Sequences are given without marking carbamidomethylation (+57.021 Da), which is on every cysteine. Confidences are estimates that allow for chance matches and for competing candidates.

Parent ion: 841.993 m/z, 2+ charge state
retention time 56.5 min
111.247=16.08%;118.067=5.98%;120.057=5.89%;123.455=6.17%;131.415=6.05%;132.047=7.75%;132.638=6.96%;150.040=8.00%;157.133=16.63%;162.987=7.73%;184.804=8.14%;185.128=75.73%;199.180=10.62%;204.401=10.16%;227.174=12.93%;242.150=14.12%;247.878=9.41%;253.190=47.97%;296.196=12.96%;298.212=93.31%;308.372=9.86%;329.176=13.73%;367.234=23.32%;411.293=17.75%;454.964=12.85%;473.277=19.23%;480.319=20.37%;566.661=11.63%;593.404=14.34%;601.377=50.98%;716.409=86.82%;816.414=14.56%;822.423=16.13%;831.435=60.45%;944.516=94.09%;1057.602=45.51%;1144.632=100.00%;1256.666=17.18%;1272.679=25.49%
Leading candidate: IALLQSLLDDANLRK
P(correct): 99%
Modifications: none
Share of listed intensity explained: 68%
Cleavages seen: 9 of 14
Taxon: Homo sapiens
Stretches of unproven order: I1-A2, A11-K15
Annotation:
111.247=16.08% <?>;118.067=5.98% <?>;120.057=5.89% <?>;123.455=6.17% <?>;131.415=6.05% <?>;132.047=7.75% <?>;132.638=6.96% <?>;150.040=8.00% <?>;157.133=16.63% <a2>;162.987=7.73% <?>;184.804=8.14% <?>;185.128=75.73% <b2>;199.180=10.62% <internal LL-CO>;204.401=10.16% <?>;227.174=12.93% <internal LL>;242.150=14.12% <internal LQ>;247.878=9.41% <?>;253.190=47.97% <?>;296.196=12.96% <?>;298.212=93.31% <b3>;308.372=9.86% <?>;329.176=13.73% <?>;367.234=23.32% <?>;411.293=17.75% <b4>;454.964=12.85% <?>;473.277=19.23% <?>;480.319=20.37% <?>;566.661=11.63% <?>;593.404=14.34% <?>;601.377=50.98% <y5>;716.409=86.82% <y6>;816.414=14.56% <?>;822.423=16.13% <?>;831.435=60.45% <y7>;944.516=94.09% <y8>;1057.602=45.51% <y9>;1144.632=100.00% <y10>;1256.666=17.18% <?>;1272.679=25.49% <y11>

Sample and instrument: Sample organism: Homo sapiens. Cleavage enzyme: trypsin. Peptides were fragmented with HCD.